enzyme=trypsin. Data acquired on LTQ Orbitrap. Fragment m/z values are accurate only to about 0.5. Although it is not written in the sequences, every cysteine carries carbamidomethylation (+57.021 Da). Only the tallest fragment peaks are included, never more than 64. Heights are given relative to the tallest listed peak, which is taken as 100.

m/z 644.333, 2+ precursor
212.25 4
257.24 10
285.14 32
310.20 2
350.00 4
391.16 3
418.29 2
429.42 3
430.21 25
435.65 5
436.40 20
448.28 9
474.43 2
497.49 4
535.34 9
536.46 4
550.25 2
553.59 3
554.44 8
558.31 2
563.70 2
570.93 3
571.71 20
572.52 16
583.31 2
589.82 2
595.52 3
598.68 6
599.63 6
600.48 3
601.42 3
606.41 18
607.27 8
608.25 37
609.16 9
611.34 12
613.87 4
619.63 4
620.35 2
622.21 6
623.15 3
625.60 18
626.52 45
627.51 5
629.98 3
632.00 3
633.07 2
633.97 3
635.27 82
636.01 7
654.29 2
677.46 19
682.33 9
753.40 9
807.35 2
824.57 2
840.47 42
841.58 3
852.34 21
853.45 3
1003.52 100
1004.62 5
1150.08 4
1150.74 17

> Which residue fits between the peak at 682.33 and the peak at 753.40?
A gap of 71.07 fits alanine (A), residue mass 71.04.

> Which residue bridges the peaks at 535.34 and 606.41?
The spacing comes out at 71.07. That corresponds to alanine (A), residue mass 71.04.

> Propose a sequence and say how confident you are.
HFYYAAVPSAR[Label:13C(6)] 99%

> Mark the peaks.
436.40 [y4], 535.34 [y5], 606.41 [y6], 677.46 [y7], 840.47 [y8], 1003.52 [y9], 1150.74 [y10], 285.14 [b2], 448.28 [b3], 611.34 [b4], 682.33 [b5], 753.40 [b6], 852.34 [b7], 418.29 [y4-H2O], 430.21 [b3-H2O], 257.24 [a2], 583.31 [a4], 635.27 [precursor-H2O 2+], 536.46 [y5 isotope], 607.27 [y6 isotope], 841.58 [y8 isotope], 853.45 [b7 isotope], 1004.62 [y9 isotope]

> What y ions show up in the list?
y4, y5, y6, y7, y8, y9 and y10.

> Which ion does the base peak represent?
m/z: 1003.52 | Ion: y9 | Description: the last 9 residues (YYAAVPSAR), charge 1+

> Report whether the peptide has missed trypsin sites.
Count: 0.

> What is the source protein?
Polypeptide N-acetylgalactosaminyltransferase 2 (Galnt2, Q6PB93), residues 393 to 403.